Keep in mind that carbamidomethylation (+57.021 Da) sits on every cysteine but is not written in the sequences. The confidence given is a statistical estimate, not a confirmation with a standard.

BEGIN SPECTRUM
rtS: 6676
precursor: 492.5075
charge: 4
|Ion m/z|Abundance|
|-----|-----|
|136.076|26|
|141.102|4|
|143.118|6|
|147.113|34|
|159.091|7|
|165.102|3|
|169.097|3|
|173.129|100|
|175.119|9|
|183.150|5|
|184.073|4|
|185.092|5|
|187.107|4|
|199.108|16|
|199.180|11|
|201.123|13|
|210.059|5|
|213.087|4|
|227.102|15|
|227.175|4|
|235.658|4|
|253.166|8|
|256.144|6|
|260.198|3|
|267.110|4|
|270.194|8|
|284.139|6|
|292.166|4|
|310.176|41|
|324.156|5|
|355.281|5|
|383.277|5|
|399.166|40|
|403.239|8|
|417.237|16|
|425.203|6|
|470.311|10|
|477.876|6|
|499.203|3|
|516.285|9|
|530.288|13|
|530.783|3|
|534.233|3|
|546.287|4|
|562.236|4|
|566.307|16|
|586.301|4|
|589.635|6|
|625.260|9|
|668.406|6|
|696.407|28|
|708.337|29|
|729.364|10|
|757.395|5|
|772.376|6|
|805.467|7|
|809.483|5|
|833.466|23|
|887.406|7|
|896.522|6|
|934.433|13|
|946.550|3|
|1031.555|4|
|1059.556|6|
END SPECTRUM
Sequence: SLLRLPSEHPEPWDYK (firm)
Mods: none
Calculated mass: 1965.9949 Da
Error: +3.1 ppm
Bond coverage: 8 of 15
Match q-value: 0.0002
Organism: Caenorhabditis elegans
Observed mass: 1966.001 Da
Order taken from the database: S1-L2, L3-R4, L5-E8, P10-E11, P12-W13
Fragment annotation: 173.129: a2+, 310.176: y2+, 399.166: PWD internal, 147.113: y1+, 708.337: y5+, 136.076: Y immonium, 199.108: PE-CO internal, 227.102: PE internal, 934.433: y7+, 201.123: b2+, 199.180: LL-CO internal, 470.311: b4+, 625.260: PEPWD internal, 270.194: LR internal, 159.091: W immonium, 589.635: y14+++, 425.203: y3+, 896.522: b8+, 284.139: PW internal, 256.144: PW-CO internal, 185.092: PS internal, 324.156: PEP internal, 383.277: LLR internal, 292.166: y2-H2O+, 227.175: LL internal, 235.658: b4++, 267.110: EH internal

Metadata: The study's record names Caenorhabditis elegans and Homo sapiens. Protease for the digest: trypsin. Mass spectrometer: Q Exactive HF. Fragmentation method: HCD.